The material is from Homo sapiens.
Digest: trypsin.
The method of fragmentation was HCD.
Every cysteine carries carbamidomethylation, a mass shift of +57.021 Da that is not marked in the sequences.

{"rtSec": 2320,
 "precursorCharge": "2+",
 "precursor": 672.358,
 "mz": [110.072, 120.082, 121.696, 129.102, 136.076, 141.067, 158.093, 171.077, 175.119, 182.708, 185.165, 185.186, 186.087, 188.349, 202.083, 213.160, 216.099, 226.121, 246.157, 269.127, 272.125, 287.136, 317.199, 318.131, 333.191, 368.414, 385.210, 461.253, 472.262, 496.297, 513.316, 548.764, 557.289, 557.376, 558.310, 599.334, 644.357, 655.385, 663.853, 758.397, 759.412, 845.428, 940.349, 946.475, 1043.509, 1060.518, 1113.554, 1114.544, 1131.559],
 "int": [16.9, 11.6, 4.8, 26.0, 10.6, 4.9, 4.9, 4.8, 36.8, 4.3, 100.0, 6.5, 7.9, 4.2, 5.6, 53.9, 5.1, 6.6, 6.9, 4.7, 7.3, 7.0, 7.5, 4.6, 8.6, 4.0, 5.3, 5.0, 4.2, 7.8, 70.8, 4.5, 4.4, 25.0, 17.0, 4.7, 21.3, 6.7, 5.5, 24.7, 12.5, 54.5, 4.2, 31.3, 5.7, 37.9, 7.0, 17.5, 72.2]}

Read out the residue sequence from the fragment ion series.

The precursor, m/z 672.358 with charge state 2+, has neutral mass 1342.701 Da.

The y-ion series, read from the C-terminus, with a start of 19.018 (water plus a proton):
y1 175.119: +156.101 = R
y2 246.157: +71.038 = A
y3 317.199: +71.042 = A
y5 513.316: +196.117 = possibly P + V
y6 644.357: +131.041 = M
y7 758.397: +114.040 = N
y8 845.428: +87.031 = S
y9 946.475: +101.047 = T
y10 1060.518: +114.043 = N
y11 1131.559: +71.041 = A
Last y -> MH+ (whole peptide): 212.15 = possibly L/I + V

Reading, N- to C-terminus: [212.15]ANTSNM[196.117]AAR (unresolved stretches are given as masses).

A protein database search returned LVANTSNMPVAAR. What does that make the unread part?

LV accounts for the 212.15 gap (calc. 212.152).
PV accounts for the 196.117 gap (calc. 196.121).
Total: 1342.703 Da calculated, 1342.701 Da from the precursor.

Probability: 0.99
Annotation: [(175.119, "y1 +R"), (246.157, "y2 +A"), (317.199, "y3 +A"), (513.316, "y5 +PV"), (644.357, "y6 +M"), (758.397, "y7 +N"), (845.428, "y8 +S"), (946.475, "y9 +T"), (1060.518, "y10 +N"), (1131.559, "y11 +A"), (213.160, "b2 +LV"), (158.093, "y1-NH3"), (1043.509, "y10-NH3"), (1113.554, "y11-H2O"), (1114.544, "y11-NH3"), (185.165, "a2"), (663.853, "precursor-NH3 2+"), (186.087, "internal AN"), (202.083, "internal SN"), (216.099, "internal NT"), (269.127, "internal ANT-H2O"), (287.136, "internal ANT")]